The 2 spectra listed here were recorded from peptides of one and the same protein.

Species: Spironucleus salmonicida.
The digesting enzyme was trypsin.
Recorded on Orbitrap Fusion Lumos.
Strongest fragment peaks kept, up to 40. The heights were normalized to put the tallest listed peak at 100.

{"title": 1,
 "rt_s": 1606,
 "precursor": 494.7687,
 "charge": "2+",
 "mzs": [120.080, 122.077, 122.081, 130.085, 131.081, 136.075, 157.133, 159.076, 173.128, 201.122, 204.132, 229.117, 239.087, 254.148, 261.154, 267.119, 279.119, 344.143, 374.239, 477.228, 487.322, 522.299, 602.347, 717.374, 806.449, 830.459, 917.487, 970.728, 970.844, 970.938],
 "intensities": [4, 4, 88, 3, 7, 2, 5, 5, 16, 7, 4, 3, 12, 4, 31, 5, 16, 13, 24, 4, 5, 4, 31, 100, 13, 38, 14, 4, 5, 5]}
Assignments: y2 +GK = 204.132; y3 +G = 261.154; y4 +L = 374.239; y5 +I = 487.322; y6 +D = 602.347; y7 +D = 717.374; y8 +I = 830.459; y9 +S = 917.487; b2 +AS = 159.076; y1-17 = 130.085; b3-18 = 254.148; a2 = 131.081; internal SI-28 = 173.128; internal SI = 201.122; internal ID = 229.117; internal IDD = 344.143
Possible identities:
#1 ASIDDILGGK (firm, 99%)

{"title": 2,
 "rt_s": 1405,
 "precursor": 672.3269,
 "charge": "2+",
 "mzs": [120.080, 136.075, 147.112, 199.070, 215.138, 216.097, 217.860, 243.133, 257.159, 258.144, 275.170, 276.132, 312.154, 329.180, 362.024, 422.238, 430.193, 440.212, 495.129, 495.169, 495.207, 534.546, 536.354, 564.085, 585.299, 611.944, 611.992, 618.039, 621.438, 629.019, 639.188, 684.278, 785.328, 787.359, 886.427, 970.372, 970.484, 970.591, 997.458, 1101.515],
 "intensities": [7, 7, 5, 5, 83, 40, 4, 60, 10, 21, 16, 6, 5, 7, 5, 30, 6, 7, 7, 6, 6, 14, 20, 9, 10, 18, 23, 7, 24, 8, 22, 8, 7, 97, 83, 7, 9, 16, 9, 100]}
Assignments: y1 +K = 147.112; y2 +Q = 275.170; y3 +F = 422.238; y4 +Y = 585.299; y6 +DS = 787.359; y7 +V = 886.427; y9 +SQ = 1101.515; b2 +LE = 243.133; y2-18 = 257.159; y2-17 = 258.144; y8-17 = 997.458; b3-18 = 312.154; b4-18 = 440.212; a2 = 215.138; internal SQ = 216.097; internal FQ = 276.132; internal SQVD = 430.193; immonium F = 120.080; immonium Y = 136.075
Possible identities:
#1 LESQVDSYFQK (firm, 99%)

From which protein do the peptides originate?
DUF4200 domain-containing protein (SS50377_16570, V6LG52).

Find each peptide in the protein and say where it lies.
ASIDDILGGK (313-322), LESQVDSYFQK (326-336).

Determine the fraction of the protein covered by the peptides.
21/383 residues (5%).